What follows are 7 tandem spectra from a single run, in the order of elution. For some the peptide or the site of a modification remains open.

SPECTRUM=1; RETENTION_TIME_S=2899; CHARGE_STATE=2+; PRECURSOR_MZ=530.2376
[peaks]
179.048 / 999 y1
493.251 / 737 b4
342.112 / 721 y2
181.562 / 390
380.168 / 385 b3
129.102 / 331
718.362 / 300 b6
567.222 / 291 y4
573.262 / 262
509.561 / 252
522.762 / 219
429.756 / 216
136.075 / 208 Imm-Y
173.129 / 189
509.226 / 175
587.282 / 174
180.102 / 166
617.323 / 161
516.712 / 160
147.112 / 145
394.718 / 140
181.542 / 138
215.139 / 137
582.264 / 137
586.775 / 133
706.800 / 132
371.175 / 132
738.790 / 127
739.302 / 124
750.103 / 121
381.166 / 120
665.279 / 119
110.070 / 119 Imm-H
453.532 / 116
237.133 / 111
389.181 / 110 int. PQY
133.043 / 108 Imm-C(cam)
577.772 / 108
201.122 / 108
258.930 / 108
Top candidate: NQHIPQYC(+57.02)
Assignment confidence: 95%
Runners-up: none in contention
Modified residues: carbamidomethylation on C8
Calculated monoisotopic mass: 1058.4604 Da
Protein's organism: Mus musculus
Stretches of unproven order: N1-H3, P5-Q6

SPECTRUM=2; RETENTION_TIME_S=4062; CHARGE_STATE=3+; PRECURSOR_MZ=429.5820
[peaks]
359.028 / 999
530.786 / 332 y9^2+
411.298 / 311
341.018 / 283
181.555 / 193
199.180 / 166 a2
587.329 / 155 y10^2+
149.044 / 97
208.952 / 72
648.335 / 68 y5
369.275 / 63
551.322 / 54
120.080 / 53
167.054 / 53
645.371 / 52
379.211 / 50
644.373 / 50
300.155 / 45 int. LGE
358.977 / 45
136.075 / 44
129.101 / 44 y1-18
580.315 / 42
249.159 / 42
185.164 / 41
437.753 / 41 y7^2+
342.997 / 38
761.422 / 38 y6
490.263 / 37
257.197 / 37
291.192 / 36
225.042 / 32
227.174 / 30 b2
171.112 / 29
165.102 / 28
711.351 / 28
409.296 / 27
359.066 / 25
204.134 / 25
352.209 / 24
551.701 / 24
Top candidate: LLGELLK(+57.02)DNSK
Assignment confidence: 45%
Runners-up: LLGELLKD(+57.02)NSK (20%); LLGELLKDNSK(+57.02) (10%)

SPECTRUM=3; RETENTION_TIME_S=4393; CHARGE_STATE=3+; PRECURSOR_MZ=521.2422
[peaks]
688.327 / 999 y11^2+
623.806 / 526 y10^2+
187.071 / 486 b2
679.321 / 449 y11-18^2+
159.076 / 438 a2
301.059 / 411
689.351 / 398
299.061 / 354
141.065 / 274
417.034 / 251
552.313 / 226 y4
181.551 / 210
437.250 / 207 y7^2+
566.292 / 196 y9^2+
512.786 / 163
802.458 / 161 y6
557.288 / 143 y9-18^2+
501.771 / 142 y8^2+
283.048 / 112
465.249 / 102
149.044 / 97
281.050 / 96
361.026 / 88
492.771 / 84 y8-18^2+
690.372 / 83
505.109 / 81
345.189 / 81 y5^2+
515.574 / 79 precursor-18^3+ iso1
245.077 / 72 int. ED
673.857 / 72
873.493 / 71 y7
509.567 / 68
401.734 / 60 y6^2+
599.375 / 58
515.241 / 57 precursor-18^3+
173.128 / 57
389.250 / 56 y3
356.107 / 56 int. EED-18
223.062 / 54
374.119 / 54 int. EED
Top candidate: GEEDEEALHYLTR
Assignment confidence: 99%
Runners-up: none in contention
Modified residues: none
Calculated monoisotopic mass: 1560.7056 Da
Stretches of unproven order: G1-E2, L11-R13

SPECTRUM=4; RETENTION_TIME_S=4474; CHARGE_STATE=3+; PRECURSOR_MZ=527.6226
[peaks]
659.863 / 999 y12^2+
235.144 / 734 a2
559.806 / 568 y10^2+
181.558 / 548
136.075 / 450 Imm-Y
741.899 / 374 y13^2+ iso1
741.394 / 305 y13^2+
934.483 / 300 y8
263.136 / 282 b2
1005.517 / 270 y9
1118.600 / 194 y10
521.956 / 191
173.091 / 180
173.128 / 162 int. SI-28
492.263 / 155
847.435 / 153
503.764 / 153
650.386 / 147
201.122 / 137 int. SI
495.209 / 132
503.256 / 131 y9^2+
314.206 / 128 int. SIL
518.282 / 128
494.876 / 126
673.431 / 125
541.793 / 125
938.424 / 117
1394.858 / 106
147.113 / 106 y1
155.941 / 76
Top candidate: VYSILASTLK(+57.02)DEGK
Assignment confidence: 40%
Runners-up: VYSILASTLKDE(+57.02)GK (20%); VYSILASTLKD(+57.02)EGK (15%)

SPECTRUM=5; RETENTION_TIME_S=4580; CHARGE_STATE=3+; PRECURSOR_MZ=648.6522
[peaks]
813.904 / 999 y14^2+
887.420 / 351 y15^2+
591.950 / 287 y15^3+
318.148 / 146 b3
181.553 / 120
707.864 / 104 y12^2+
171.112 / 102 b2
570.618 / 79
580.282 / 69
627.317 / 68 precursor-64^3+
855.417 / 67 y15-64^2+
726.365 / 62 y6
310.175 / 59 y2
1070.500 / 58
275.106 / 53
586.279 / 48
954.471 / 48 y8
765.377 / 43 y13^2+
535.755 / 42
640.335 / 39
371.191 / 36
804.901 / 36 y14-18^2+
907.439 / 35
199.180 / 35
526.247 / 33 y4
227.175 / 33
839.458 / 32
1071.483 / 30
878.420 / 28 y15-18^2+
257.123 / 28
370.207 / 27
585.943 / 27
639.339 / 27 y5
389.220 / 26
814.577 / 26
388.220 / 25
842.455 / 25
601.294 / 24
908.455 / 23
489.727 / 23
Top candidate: AVM(+15.99)PDGQFKDISLSEYK
Assignment confidence: 99%
Runners-up: none in contention
Modified residues: oxidation on M3
Calculated monoisotopic mass: 1942.9346 Da
Protein's organism: Mus musculus
Stretches of unproven order: A1-V2, G6-K9, D10-I11, S14-E15, Y16-K17

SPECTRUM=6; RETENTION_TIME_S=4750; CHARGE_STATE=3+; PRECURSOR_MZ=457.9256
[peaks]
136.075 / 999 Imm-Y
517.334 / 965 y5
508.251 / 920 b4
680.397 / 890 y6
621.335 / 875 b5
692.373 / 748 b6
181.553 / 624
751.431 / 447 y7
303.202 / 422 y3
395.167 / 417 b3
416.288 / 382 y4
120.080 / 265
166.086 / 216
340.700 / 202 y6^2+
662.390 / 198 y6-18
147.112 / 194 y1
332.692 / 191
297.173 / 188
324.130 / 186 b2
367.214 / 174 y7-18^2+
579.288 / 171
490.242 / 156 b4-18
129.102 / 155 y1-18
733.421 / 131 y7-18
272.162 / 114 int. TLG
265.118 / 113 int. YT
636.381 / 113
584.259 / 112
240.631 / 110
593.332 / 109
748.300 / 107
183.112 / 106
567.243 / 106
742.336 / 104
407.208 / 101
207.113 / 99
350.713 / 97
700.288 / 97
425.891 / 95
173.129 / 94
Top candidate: (+57.02)-EHALLAYTLGVK
Assignment confidence: 55%
Runners-up: EH(+57.02)ALLAYTLGVK (15%); E(+57.02)HALLAYTLGVK (5%)

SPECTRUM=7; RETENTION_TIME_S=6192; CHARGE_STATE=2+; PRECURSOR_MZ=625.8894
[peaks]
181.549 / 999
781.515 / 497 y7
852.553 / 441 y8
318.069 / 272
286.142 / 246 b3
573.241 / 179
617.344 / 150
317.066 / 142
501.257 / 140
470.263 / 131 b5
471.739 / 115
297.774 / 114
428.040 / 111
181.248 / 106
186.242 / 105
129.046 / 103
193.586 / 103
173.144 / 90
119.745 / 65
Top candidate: GDIIAPLITPLK
Assignment confidence: 85%
Runners-up: none in contention
Modified residues: none
Calculated monoisotopic mass: 1249.7646 Da
Protein's organism: Mus musculus
Stretches of unproven order: G1-I3, P6-K12

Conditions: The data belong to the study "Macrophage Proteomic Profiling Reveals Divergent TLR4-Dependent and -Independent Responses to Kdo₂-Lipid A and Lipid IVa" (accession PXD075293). The biological material was derived from Mus musculus. Immortalized mouse bone-marrow-derived macrophages were stimulated with hexa-acylated Kdo2-lipid A or tetra-acylated lipid IVa extracellularly, by transfection, or by Pam3CSK4 priming followed by transfection (non-canonical inflammasome stimulation), and profiled by label-free proteomics. These runs are a pilot comparing acyloxyacyl hydrolase (AOAH) knockout and wild-type macrophages under double stimulation with Kdo2-lipid A. Experimental condition: strain: immortalized bone-marrow-derived macrophages (iBMDM); material: cells; genotype: AOAH knockout; treatment: Pam3CSK4 priming then transfected Kdo2-lipid A (double stimulation); time: 6 h priming then 24 h transfection. The protease used was trypsin. Measured on LTQ Orbitrap Elite (HCD).